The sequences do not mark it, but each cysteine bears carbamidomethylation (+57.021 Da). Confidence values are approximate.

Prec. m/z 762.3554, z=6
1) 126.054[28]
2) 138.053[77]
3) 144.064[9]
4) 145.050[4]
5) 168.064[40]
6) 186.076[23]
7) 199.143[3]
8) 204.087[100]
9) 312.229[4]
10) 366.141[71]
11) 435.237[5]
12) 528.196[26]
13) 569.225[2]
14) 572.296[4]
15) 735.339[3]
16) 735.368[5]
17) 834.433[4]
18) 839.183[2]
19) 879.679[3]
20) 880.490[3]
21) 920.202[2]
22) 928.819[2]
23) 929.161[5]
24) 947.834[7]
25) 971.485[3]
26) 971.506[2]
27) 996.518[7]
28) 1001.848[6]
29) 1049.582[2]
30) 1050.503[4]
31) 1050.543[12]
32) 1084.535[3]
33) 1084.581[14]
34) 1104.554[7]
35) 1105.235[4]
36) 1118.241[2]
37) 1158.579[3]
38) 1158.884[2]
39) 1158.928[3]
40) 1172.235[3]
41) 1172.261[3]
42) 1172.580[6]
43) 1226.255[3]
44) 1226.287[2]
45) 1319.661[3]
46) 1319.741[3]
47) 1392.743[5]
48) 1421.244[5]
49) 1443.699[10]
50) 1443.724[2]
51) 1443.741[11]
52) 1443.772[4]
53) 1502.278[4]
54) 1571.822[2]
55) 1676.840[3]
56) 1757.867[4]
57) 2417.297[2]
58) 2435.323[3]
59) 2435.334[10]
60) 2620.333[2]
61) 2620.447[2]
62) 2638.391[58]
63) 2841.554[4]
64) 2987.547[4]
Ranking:
  VVLVN[+2133.7717]TTHKPFDIHVYHPYR | probable
Formula: C197H306N36O87
Calculated monoisotopic mass: 4568.0627 Da
Intensity explained: 75%
Ions assigned: 435.237 = y3, 572.296 = y4, 735.368 = y5, 834.433 = y6, 971.485 = y7, 1084.581 = y8, 1443.724 = y11, 1571.822 = y12, 199.143 = b2, 312.229 = b3, 1049.582 = b18^2, 138.053 = HexNAc fragment, 144.064 = HexNAc fragment, 168.064 = HexNAc-2H2O, 186.076 = HexNAc-H2O, 204.087 = HexNAc, 366.141 = HexHexNAc, 528.196 = Hex2HexNAc, 928.819 = Y1+Fuc^3, 947.834 = Y2^3, 996.518 = Y2+Fuc^3, 1001.848 = Y3^3, 1392.743 = Y1+Fuc^2, 1421.244 = Y2^2, 1502.278 = Y3^2, 2435.323 = Y0, 2638.391 = Y1, 2987.547 = Y2+Fuc, 929.161 = Y1+Fuc^3 M+1

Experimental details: The sample originates from Rattus rattus. Protease used: trypsin. Which instrument? TripleTOF 5600.